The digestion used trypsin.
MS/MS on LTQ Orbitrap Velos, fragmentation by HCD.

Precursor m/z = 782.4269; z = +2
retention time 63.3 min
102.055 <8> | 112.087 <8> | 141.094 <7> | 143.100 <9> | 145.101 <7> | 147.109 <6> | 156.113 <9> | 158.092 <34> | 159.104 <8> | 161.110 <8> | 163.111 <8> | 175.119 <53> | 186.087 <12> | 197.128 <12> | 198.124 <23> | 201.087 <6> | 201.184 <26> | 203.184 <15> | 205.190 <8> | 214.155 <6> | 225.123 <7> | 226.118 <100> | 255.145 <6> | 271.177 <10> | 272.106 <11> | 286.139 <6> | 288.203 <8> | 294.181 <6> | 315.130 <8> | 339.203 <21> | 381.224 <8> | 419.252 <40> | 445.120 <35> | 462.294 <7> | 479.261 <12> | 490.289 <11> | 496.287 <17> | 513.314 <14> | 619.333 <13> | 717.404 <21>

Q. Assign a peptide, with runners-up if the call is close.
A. (itraq8)-NAELDGFPQLR (0.99)

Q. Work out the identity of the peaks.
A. 102.055 = imm. E; 112.087 = imm. R-NH3; 158.092 = y1-NH3; 175.119 = y1; 271.177 = y2-NH3; 286.139 = internal-LDG; 288.203 = y2; 339.203 = internal-PQL; 419.252 = b1; 462.294 = a2; 490.289 = b2; 496.287 = y4-NH3; 513.314 = y4; 619.333 = b3; 717.404 = y6

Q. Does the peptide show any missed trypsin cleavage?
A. None present.